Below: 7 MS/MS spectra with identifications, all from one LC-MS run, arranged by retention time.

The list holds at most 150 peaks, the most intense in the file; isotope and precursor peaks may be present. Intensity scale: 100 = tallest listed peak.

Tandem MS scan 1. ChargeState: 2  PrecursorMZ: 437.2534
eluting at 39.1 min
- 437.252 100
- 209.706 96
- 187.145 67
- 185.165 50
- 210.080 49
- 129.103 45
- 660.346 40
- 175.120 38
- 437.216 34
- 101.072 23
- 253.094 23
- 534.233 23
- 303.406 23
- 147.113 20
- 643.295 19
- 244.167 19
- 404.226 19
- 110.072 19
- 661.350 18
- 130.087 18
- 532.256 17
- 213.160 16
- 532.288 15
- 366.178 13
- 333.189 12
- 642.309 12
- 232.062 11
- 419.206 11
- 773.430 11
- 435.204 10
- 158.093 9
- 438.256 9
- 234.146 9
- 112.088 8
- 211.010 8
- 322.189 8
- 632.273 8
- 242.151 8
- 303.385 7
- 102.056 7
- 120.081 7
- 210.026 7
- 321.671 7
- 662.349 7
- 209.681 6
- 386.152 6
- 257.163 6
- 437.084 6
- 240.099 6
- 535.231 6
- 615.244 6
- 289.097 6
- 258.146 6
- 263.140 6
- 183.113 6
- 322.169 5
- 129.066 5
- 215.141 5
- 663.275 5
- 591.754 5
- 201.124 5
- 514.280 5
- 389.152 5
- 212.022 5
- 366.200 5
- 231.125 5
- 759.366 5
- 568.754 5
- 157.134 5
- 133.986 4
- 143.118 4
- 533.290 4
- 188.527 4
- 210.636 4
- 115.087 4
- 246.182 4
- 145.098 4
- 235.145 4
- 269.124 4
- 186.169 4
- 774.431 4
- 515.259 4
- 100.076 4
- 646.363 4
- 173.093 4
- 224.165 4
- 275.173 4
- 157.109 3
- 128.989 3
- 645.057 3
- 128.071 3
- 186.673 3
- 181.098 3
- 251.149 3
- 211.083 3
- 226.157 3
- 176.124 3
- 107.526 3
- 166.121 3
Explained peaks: 175.12 -> y1+ +R | 333.19 -> y3+ +GT | 404.23 -> y4+ +A | 532.29 -> y5+ +Q | 660.35 -> y6+ +Q | 773.43 -> y7+ +L | 213.16 -> b2+ +VL | 157.11 -> y1-H2O+ | 158.09 -> y1-NH3+ | 514.28 -> y5-H2O+ | 515.26 -> y5-NH3+ | 321.67 -> y6-H2O++ | 185.17 -> a2+ | 101.07 -> Q immonium | 112.09 -> R-NH3 immonium | 176.12 -> y1+ iso1 | 186.17 -> a2+ iso1 | 322.17 -> y6-H2O++ iso1 | 533.29 -> y5+ iso1 | 661.35 -> y6+ iso1 | 662.35 -> y6+ iso2 | 774.43 -> y7+ iso1
Candidates: {"VLQQAGTR via the M+1 peak": "confident, 99%"}
Mods: none | Monoisotopic mass: 871.4876 Da

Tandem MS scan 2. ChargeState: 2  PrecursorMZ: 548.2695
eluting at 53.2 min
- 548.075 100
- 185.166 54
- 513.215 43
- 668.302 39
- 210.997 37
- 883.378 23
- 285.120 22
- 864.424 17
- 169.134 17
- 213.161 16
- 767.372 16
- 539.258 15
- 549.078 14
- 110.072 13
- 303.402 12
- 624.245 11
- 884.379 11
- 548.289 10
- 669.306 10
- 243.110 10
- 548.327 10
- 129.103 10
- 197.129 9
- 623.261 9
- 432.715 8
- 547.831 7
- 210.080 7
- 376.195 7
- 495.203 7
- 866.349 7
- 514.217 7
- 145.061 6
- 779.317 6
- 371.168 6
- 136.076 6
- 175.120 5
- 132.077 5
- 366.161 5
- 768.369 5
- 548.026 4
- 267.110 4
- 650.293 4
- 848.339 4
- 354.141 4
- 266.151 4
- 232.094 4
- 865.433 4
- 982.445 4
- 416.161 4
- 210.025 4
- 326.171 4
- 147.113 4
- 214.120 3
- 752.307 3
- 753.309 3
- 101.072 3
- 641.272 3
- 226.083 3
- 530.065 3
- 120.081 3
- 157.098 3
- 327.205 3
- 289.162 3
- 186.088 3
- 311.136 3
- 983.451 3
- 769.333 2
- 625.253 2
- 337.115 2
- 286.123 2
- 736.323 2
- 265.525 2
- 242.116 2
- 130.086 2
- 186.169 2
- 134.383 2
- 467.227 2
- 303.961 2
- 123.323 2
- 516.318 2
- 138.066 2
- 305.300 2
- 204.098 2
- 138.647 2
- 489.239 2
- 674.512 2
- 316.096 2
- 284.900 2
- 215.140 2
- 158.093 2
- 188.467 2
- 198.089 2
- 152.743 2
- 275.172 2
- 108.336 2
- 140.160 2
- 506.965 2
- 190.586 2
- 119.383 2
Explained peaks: 285.12 -> y2+ +HE | 416.16 -> y3+ +M | 513.22 -> y4+ +P | 641.27 -> y5+ +Q | 769.33 -> y6+ +Q | 883.38 -> y7+ +N | 982.45 -> y8+ +V | 213.16 -> b2+ +LV | 327.21 -> b3+ +N | 267.11 -> y2-H2O+ | 495.20 -> y4-H2O+ | 623.26 -> y5-H2O+ | 624.25 -> y5-NH3+ | 752.31 -> y6-NH3+ | 866.35 -> y7-NH3+ | 185.17 -> a2+ | 539.26 -> parent-H2O++ | 214.12 -> internal-VN | 243.11 -> internal-NQ | 366.16 -> internal-PMH | 371.17 -> internal-NQQ | 101.07 -> Q immonium | 110.07 -> H immonium | 186.17 -> a2+ iso1 | 286.12 -> y2+ iso1 | 514.22 -> y4+ iso1 | 625.25 -> y5-NH3+ iso1 | 884.38 -> y7+ iso1 | 983.45 -> y8+ iso1
Candidates: {"LVNQQPMHE": "confident, 99%"}
Mods: none | Monoisotopic mass: 1094.5179 Da

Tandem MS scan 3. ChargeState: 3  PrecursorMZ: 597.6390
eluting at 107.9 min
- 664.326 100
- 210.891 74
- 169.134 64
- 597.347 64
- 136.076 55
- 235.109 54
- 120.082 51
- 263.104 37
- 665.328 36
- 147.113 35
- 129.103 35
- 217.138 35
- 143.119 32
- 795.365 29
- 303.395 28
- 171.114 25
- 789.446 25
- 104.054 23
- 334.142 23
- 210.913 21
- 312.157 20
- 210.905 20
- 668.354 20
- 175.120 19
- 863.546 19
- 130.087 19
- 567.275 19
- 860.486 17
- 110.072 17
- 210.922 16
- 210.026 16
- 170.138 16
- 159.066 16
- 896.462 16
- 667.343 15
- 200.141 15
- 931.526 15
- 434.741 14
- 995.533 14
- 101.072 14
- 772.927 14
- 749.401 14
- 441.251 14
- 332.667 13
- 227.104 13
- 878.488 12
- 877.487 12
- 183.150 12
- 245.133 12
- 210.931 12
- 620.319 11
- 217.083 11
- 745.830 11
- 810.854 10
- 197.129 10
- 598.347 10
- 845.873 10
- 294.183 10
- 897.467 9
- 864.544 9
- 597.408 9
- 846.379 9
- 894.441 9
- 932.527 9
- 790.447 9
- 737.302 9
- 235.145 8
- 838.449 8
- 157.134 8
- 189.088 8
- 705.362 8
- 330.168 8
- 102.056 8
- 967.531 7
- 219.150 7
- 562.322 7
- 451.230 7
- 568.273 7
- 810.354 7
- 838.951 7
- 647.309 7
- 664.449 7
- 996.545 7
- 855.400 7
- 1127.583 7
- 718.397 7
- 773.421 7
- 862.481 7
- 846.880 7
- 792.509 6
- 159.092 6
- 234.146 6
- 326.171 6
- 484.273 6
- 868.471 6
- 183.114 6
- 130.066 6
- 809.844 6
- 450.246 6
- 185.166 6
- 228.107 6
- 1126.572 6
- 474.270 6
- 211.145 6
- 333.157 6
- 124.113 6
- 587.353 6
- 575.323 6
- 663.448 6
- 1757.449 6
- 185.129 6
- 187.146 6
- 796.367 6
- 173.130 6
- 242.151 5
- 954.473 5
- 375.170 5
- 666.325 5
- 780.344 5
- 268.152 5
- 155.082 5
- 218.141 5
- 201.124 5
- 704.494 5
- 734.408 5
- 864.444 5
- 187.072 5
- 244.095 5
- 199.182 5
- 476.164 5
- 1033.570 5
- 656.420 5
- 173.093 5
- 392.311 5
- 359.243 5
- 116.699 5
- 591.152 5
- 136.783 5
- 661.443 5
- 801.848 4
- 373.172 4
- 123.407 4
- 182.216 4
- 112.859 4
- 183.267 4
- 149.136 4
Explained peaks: 175.12 -> y1+ +R | 567.28 -> y5+ | 664.33 -> y6+ +P | 332.67 -> y6++ | 795.37 -> y7+ +M | 894.44 -> y8+ +V | 620.32 -> b5+ | 896.46 -> b7+ +IY | 995.53 -> b8+ +V | 1126.57 -> b9+ +M | 647.31 -> y6-NH3+ | 868.47 -> a7+ | 104.05 -> M immonium | 120.08 -> F immonium | 136.08 -> Y immonium | 568.27 -> y5+ iso1 | 665.33 -> y6+ iso1 | 796.37 -> y7+ iso1 | 897.47 -> b7+ iso1 | 996.55 -> b8+ iso1 | 1127.58 -> b9+ iso1
Candidates: {"KRYGDIYVMPGMFGR via the M+1 peak": "probable, 90%"}
Mods: none | Monoisotopic mass: 1788.8804 Da

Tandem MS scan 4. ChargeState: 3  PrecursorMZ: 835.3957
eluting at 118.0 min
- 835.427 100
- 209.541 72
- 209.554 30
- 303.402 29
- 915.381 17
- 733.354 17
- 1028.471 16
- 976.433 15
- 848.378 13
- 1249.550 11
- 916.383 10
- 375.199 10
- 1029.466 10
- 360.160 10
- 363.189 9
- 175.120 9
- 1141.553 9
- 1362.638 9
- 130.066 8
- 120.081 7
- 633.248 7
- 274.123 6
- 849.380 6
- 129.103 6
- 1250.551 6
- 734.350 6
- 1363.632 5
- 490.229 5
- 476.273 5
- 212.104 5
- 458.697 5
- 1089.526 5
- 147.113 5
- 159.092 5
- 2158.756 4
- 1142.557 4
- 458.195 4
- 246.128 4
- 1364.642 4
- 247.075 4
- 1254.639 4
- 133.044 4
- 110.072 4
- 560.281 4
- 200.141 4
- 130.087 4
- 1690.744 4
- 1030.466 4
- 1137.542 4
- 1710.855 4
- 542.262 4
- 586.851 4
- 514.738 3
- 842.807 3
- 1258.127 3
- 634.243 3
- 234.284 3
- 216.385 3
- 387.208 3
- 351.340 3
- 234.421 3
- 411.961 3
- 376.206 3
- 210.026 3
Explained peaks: 175.12 -> y1+ +R | 375.20 -> y3+ +AE | 490.23 -> y4+ +D | 733.35 -> y7+ +GSV | 848.38 -> y8+ +D | 976.43 -> y9+ +Q | 1089.53 -> y10+ +I | 1249.55 -> y11+ +C[Carbamidomethyl] | 1362.64 -> y12+ +L | 633.25 -> b5+ | 915.38 -> b8+ +PNA | 458.20 -> b8++ | 1028.47 -> b9+ +I | 514.74 -> b9++ | 1141.55 -> b10+ +I | 1254.64 -> b11+ +L | 387.21 -> internal-ILC[Carbamidomethyl] | 110.07 -> H immonium | 133.04 -> C(cam) immonium | 376.21 -> y3+ iso1 | 458.70 -> b8++ iso1 | 734.35 -> y7+ iso1 | 849.38 -> y8+ iso1 | 916.38 -> b8+ iso1 | 1029.47 -> b9+ iso1 | 1030.47 -> b9+ iso2 | 1142.56 -> b10+ iso1 | 1250.55 -> y11+ iso1 | 1363.63 -> y12+ iso1 | 1364.64 -> y12+ iso2
Candidates: {"HYMSNPNAIILC[Carbamidomethyl]IQDGSVDAER via the M+1 peak": "confident, 99%"}
Mods: carbamidomethylation on C12 | Monoisotopic mass: 2502.1631 Da

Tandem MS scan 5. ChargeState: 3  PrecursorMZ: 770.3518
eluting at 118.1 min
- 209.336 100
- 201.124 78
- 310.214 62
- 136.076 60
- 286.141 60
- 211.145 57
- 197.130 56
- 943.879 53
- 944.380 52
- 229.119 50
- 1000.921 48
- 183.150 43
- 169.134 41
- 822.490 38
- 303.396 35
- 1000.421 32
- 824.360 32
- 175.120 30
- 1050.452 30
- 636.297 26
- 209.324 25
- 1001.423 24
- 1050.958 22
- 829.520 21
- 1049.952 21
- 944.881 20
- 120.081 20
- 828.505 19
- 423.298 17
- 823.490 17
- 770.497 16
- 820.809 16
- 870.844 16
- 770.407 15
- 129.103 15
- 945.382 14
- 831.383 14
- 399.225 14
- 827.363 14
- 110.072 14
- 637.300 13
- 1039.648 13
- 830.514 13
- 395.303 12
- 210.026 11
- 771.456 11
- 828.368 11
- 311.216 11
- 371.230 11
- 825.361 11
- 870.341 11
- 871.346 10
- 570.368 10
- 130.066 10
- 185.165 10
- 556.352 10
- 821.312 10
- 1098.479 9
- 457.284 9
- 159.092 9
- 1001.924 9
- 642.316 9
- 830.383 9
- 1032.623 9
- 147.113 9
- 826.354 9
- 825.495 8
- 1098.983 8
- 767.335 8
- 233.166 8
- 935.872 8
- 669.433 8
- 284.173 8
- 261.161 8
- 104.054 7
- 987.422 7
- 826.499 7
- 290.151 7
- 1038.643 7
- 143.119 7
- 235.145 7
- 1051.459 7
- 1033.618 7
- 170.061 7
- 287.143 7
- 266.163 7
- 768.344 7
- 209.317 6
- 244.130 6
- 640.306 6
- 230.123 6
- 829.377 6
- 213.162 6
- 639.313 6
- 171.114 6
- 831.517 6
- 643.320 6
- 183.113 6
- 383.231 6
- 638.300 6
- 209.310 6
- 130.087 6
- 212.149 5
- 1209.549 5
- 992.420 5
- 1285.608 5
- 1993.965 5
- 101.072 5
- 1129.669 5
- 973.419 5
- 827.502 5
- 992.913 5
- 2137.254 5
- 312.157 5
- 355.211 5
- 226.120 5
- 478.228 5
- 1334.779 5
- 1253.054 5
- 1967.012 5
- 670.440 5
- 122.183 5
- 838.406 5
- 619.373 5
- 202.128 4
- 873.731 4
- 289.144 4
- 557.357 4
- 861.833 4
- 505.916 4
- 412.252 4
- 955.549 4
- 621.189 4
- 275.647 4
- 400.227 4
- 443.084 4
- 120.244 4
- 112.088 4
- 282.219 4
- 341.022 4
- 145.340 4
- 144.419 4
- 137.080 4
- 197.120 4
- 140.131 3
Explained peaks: 175.12 -> y1+ +R | 478.23 -> y4+ +SSE | 636.30 -> y6+ +GT | 767.34 -> y7+ +M | 824.36 -> y8+ +G | 987.42 -> y9+ +Y | 820.81 -> y14++ | 870.34 -> y15++ +V | 943.88 -> y16++ +F | 1000.42 -> y17++ +I | 1049.95 -> y18++ +V | 1098.48 -> y19++ +P | 211.15 -> b2+ +LP | 310.21 -> b3+ +V | 423.30 -> b4+ +I | 570.37 -> b5+ +F | 669.43 -> b6+ +V | 861.83 -> y15-NH3++ | 183.15 -> a2+ | 282.22 -> a3+ | 395.30 -> a4+ | 457.28 -> internal-PVIF | 556.35 -> internal-PVIFV | 104.05 -> M immonium | 112.09 -> R-NH3 immonium | 120.08 -> F immonium | 136.08 -> Y immonium | 137.08 -> Y immonium iso1 | 212.15 -> b2+ iso1 | 311.22 -> b3+ iso1 | 557.36 -> internal-PVIFV iso1 | 637.30 -> y6+ iso1 | 638.30 -> y6+ iso2 | 670.44 -> b6+ iso1 | 768.34 -> y7+ iso1 | 821.31 -> y14++ iso1 | 825.36 -> y8+ iso1 | 870.84 -> y15++ iso1 | 871.35 -> y15++ iso2 | 944.38 -> y16++ iso1 | 944.88 -> y16++ iso2 | 945.38 -> y16++ iso3 | 1000.92 -> y17++ iso1 | 1001.42 -> y17++ iso2 | 1001.92 -> y17++ iso3 | 1050.45 -> y18++ iso1 | 1050.96 -> y18++ iso2 | 1051.46 -> y18++ iso3 | 1098.98 -> y19++ iso1
Candidates: {"LPVIFVC[Carbamidomethyl]ENNNYGMGTSSER with a sodium ion in place of a proton (+21.982 Da) (unlocalised)": "probable, 90%"}

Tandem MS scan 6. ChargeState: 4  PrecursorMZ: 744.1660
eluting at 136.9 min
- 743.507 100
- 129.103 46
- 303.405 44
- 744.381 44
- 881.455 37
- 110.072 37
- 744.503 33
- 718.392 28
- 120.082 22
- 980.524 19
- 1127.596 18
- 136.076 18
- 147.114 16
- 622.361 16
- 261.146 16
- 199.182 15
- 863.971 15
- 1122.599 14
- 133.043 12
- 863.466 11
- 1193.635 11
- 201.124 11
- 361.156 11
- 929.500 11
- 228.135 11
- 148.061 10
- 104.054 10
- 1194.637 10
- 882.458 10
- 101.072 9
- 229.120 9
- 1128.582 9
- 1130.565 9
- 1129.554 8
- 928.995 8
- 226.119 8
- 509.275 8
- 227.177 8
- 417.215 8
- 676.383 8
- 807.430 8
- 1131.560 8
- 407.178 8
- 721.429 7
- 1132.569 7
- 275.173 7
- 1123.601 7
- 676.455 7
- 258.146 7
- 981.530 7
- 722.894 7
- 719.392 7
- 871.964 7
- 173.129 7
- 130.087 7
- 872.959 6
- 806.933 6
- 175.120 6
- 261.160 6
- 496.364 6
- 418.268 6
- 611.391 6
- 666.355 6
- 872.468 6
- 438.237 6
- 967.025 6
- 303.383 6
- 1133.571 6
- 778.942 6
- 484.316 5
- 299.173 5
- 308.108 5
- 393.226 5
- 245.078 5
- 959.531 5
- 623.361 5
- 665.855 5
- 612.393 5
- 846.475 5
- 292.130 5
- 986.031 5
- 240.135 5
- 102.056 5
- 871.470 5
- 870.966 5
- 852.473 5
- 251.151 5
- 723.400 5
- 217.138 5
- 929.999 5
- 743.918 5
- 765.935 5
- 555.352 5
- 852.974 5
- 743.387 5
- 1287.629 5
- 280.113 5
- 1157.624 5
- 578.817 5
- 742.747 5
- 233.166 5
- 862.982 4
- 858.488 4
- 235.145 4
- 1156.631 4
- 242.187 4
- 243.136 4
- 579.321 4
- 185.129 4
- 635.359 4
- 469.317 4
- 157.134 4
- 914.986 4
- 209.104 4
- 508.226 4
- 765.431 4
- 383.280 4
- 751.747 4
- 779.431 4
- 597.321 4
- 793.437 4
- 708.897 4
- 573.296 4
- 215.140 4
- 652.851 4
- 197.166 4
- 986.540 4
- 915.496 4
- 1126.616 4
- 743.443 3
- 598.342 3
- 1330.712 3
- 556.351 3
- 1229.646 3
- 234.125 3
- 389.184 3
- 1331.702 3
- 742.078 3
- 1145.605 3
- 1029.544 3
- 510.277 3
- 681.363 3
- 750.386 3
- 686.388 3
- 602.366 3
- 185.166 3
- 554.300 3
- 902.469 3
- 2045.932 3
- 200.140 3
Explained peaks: 147.11 -> y1+ +K | 275.17 -> y2+ +Q | 438.24 -> y3+ +Y | 509.28 -> y4+ +A | 622.36 -> y5+ +L | 721.43 -> y6+ +V | 858.49 -> y7+ +H | 959.53 -> y8+ +T | 1122.60 -> y9+ +Y | 1193.64 -> y10+ +A | 597.32 -> y10++ | 1330.71 -> y11+ +H | 665.86 -> y11++ | 778.94 -> y13++ +IL | 852.47 -> y14++ +F | 242.19 -> b2+ +KL | 469.32 -> b4+ +NL | 1156.63 -> b10+ | 578.82 -> b10++ | 635.36 -> b11++ +L | 708.90 -> b12++ +F | 765.43 -> b13++ +I | 1126.62 -> b19++ | 129.10 -> y1-H2O+ | 130.09 -> y1-NH3+ | 258.15 -> y2-NH3+ | 743.92 -> parent++++ | 101.07 -> Q immonium | 102.06 -> E immonium | 110.07 -> H immonium | 120.08 -> F immonium | 136.08 -> Y immonium | 510.28 -> y4+ iso1 | 579.32 -> b10++ iso1 | 623.36 -> y5+ iso1 | 666.36 -> y11++ iso1 | 765.94 -> b13++ iso1 | 852.97 -> y14++ iso1 | 1123.60 -> y9+ iso1 | 1157.62 -> b10+ iso1 | 1194.64 -> y10+ iso1
Candidates: {"KLNLSKEDLDLFILHAYTHVLAYQK via the M+1 peak": "confident, 99%"}
Mods: none | Monoisotopic mass: 2971.6171 Da

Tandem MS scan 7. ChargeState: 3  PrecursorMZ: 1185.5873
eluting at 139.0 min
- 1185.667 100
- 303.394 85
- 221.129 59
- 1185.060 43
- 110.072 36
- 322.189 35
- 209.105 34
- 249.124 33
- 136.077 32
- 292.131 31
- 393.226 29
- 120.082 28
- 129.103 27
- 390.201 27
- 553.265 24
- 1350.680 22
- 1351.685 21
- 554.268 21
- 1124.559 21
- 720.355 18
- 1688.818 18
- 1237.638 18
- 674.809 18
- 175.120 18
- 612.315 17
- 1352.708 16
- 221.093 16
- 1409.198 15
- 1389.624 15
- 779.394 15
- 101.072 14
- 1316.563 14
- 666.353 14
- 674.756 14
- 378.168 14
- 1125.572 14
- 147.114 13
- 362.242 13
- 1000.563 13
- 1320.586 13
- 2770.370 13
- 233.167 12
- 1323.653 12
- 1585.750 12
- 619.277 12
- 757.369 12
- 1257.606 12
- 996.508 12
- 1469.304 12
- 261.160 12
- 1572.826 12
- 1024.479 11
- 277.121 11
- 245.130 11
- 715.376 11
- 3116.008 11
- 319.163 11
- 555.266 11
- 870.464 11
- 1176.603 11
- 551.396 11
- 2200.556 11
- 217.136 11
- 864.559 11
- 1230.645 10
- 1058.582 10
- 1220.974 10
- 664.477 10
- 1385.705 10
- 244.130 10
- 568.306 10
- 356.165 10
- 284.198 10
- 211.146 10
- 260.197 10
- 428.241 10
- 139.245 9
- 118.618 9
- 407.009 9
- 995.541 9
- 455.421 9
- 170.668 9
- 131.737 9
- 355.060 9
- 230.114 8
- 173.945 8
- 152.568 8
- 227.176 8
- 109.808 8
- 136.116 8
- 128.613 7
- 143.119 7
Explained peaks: 147.11 -> y1+ +K | 362.24 -> y3+ +SK | 720.36 -> y6+ +NED | 996.51 -> y8+ +YL | 1124.56 -> y9+ +Q | 1237.64 -> y10+ +L | 1323.65 -> y23++ | 249.12 -> b2+ +TF | 378.17 -> b3+ +E | 129.10 -> y1-H2O+ | 619.28 -> b6-H2O+ | 221.13 -> a2+ | 230.11 -> internal-ATG | 244.13 -> internal-TAA | 101.07 -> Q immonium | 120.08 -> F immonium | 136.08 -> Y immonium | 1125.57 -> y9+ iso1
Candidates: {"TFESTATGLTAAQC[Carbamidomethyl]SQVLSSEFLQYLNEDSKK via the M+1 peak": "probable, 85%"}
Mods: carbamidomethylation on C14 | Monoisotopic mass: 3552.6930 Da

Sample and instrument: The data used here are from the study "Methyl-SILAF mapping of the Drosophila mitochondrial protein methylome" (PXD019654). Sample source (organism): Drosophila melanogaster. Protease used: trypsin. MS/MS fragmentation: HCD.